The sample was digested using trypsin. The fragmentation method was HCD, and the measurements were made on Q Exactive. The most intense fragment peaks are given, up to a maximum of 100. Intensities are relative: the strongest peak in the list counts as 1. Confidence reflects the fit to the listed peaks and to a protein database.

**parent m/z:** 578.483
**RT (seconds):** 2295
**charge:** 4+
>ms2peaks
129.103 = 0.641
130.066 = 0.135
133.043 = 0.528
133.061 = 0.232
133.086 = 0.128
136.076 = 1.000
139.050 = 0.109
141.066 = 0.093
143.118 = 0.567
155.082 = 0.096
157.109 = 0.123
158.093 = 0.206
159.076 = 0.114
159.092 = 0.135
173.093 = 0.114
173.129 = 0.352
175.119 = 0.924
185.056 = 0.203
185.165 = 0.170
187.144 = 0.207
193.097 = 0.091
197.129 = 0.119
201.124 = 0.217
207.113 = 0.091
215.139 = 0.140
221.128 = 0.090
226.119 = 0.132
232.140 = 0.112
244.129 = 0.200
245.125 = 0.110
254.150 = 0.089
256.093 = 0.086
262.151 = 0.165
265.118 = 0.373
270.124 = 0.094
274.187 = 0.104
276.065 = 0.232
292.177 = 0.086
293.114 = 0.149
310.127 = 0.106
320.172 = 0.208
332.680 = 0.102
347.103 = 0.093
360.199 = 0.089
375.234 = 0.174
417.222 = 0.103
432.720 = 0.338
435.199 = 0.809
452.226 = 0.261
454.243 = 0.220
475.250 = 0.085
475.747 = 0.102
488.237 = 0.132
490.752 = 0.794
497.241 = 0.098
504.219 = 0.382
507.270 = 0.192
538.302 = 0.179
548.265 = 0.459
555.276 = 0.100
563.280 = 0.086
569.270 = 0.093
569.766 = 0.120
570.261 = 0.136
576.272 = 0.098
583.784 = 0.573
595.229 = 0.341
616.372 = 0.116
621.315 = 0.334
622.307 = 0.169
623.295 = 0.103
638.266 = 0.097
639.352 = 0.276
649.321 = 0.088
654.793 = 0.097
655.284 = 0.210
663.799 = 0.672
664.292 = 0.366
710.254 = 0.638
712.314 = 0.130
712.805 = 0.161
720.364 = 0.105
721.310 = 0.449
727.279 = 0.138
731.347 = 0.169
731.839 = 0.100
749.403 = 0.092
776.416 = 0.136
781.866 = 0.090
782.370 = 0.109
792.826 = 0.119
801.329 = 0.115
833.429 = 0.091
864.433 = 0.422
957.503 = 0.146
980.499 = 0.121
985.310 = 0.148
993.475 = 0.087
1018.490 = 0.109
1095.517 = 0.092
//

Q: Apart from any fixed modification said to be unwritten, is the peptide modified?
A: Yes, the peptide is modified: carbamidomethylation on C4, carbamidomethylation on C6, carbamidomethylation on C8 and carbamidomethylation on H12.

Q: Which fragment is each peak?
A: y1 +R = 175.119 | y2 +S = 262.151 | y3 +L = 375.234 | y4 +Y = 538.302 | y5 +T = 639.352 | y6 +H[+57.0215] = 833.429 | y6++ = 417.222 | y7 +F = 980.499 | y7++ = 490.752 | y8 +D = 1095.517 | y8++ = 548.265 | y9++ +A = 583.784 | y10++ +C[+57.0215] = 663.799 | y11++ +D = 721.310 | y12++ +C[+57.0215] = 801.329 | b2 +RY = 320.172 | b3 +D = 435.199 | b4 +C[+57.0215] = 595.229 | b5 +D = 710.254 | b7 +C[+57.0215]D = 985.310 | y1-H2O = 157.109 | y1-NH3 = 158.093 | y2-NH3 = 245.125 | y10-H2O++ = 654.793 | y10-NH3++ = 655.284 | y11-H2O++ = 712.314 | y11-NH3++ = 712.805 | y12-NH3++ = 792.826 | a2 = 292.177 | internal-LS-CO = 173.129 | internal-LS = 201.124 | internal-TY = 265.118 | internal-DC[+57.0215] = 276.065 | internal-DC[+57.0215]A = 347.103 | immonium C(cam) = 133.043 | immonium Y = 136.076

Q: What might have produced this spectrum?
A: {"RYDC[+57.0215]DC[+57.0215]DC[+57.0215]ADFH[+57.0215]TYLSR": "90%"}

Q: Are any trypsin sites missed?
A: Total missed: 1 (after R1).